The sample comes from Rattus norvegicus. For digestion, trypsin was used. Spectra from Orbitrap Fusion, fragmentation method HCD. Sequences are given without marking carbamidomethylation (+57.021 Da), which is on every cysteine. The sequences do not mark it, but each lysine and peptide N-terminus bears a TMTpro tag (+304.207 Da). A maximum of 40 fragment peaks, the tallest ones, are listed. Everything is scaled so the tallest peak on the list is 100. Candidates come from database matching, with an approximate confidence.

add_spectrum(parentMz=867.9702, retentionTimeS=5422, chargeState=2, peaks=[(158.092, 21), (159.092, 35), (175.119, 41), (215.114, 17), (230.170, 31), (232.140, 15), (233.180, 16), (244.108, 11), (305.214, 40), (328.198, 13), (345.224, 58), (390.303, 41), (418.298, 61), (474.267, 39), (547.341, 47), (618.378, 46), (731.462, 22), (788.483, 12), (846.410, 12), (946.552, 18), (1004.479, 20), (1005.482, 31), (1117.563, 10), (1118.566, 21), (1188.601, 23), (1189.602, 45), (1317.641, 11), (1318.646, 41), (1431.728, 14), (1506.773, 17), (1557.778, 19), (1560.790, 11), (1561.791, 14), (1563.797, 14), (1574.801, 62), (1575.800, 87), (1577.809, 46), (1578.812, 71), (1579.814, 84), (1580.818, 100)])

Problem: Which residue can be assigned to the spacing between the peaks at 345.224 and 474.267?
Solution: gap=129.043; residue=glutamate (E); residue mass=129.043

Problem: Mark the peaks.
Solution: 158.092 is y1-NH3; 159.092 is imm. W; 175.119 is y1; 215.114 is y2-NH3; 232.140 is y2; 244.108 is internal GW; 305.214 is cleaved tag; 328.198 is y3-NH3; 345.224 is y3; 390.303 is a1; 418.298 is b1; 474.267 is y4; 547.341 is b2; 618.378 is b3; 731.462 is b4; 788.483 is b5; 846.410 is y7; 946.552 is b7; 1004.479 is y9; 1117.563 is y10; 1188.601 is y11; 1317.641 is y12

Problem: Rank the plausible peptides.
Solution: LEALGTGWEELGR
ID confidence: 99%

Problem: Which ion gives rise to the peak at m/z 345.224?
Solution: At m/z 345.224: y3, corresponding to the last 3 residues (LGR), charge 1+.

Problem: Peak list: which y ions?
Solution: y1, y2, y3, y4, y7, y9, y10, y11 and y12.

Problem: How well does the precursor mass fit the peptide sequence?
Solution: Error -0.8 ppm vs. calculated m/z 867.9709.

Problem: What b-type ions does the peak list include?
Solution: b1, b2, b3, b4, b5 and b7.